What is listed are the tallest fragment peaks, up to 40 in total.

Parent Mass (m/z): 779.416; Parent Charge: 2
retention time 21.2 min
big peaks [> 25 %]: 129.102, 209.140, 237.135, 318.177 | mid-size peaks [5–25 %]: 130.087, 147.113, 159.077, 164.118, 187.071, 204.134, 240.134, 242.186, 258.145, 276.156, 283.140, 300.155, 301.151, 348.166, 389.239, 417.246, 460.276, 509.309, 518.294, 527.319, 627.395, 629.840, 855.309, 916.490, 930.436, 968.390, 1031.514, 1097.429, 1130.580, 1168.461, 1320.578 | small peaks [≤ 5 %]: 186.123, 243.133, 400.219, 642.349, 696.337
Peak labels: y1-H2O 129.10, y1-NH3 130.09, y1 147.11, a2 159.08, y2-H2O 186.12, b2 187.07, y2 204.13, b3 300.16, y3-NH3 301.15, y3 318.18, y4-NH3 400.22, y4 417.25, b5-H2O 509.31, y5 518.29, b5 527.32, y12++ 629.84, b6 642.35, y9 916.49, y10 1031.51, y11 1130.58
Candidates:
1. GEIKVDGNNLTVNGK | 99%
Explained intensity: 56%; Backbone bonds with an ion: 10 of 14; Observed mass: 1556.817 Da; Order taken from the database: G1-E2, G7-L10

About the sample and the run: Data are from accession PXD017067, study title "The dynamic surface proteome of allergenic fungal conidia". Conditions of this sample: organism: Alternaria alternata; material: resting conidia. The proteins were cleaved with trypsin. Run on Q Exactive.